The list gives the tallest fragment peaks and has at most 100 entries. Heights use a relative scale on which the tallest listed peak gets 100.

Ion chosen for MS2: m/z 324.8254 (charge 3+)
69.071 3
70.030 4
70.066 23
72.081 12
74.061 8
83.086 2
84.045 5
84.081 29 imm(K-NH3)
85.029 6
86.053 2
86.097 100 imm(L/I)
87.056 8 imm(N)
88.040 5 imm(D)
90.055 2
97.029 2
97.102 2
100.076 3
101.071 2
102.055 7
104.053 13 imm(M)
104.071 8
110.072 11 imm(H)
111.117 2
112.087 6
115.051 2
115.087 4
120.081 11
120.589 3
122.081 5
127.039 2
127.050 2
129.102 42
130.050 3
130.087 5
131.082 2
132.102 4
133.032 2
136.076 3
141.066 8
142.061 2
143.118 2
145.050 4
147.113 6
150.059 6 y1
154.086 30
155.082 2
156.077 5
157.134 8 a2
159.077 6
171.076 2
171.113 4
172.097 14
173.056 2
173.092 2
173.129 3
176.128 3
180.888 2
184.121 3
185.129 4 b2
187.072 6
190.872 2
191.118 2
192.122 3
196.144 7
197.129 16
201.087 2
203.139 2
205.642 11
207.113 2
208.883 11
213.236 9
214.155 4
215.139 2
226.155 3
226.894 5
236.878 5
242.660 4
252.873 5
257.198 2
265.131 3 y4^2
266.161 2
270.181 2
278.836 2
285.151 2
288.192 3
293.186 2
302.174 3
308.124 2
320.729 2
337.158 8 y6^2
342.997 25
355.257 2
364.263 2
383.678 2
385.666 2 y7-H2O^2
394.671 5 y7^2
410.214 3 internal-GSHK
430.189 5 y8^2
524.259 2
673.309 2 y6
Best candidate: LADGSHKNM
Probability correct: 95%
Close rivals: none
Calculated monoisotopic mass: 971.4495 Da
Mass error: +5.0 ppm
Share of listed intensity explained: 32%
Backbone bonds with an ion: 5 of 8
Neutral mass: 971.454 Da

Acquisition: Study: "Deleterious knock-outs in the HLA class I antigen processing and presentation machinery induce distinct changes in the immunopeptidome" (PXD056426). The analysed material came from Homo sapiens. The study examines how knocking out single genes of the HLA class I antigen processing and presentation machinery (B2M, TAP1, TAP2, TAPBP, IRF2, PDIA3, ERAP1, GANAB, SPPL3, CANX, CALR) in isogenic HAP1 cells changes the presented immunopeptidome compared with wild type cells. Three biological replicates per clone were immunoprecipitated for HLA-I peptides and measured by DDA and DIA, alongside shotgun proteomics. Experimental condition: strain: HAP1; material: cultured cells; extract: HLA class I immunopeptides (W6/32 immunoprecipitation). Enzyme: none (no digestion step). Spectra were recorded on Q Exactive HF using HCD fragmentation.